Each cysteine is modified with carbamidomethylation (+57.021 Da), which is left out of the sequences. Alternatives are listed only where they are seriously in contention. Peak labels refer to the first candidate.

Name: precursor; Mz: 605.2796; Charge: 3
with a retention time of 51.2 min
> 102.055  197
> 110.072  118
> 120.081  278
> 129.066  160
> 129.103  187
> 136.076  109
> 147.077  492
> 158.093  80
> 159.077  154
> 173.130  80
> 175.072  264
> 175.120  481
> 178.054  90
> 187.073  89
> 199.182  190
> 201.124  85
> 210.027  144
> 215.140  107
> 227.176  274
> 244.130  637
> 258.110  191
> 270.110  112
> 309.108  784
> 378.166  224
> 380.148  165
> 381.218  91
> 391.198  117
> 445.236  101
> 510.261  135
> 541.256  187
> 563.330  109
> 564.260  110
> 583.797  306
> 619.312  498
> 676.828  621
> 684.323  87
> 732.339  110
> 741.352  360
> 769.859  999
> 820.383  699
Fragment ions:
175.120,y1+ +R
391.198,y3+ +TD
381.218,y6++ +TRL
510.261,y8++ +EE
583.797,y9++ +F
619.312,y10++ +A
676.828,y11++ +D
741.352,y12++ +E
769.859,y13++ +G
820.383,y14++ +T
175.072,b2+ +SS
158.093,y1-NH3+
244.130,y4-NH3++
732.339,y12-H2O++
258.110,b3-H2O+
147.077,a2+
159.077,internal TG
187.073,internal GE
215.140,internal LT
102.055,imm E
120.081,imm F
Match: SSTGEDAFEETRLTDR
Conf.: very high
Other candidates: nothing close
PTMs: none | Monoisotopic mass: 1812.8126 Da | Precursor error: +2.4 ppm | Explained intensity: 68% | Organism: Marchantia polymorpha | Neutral mass: 1812.817 Da

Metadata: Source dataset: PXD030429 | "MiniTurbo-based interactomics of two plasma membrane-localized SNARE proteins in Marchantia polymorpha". In terms of species, the sample is from Marchantia polymorpha. The proteins underwent trypsin digestion. The spectra come from Q Exactive, and fragmentation was by HCD.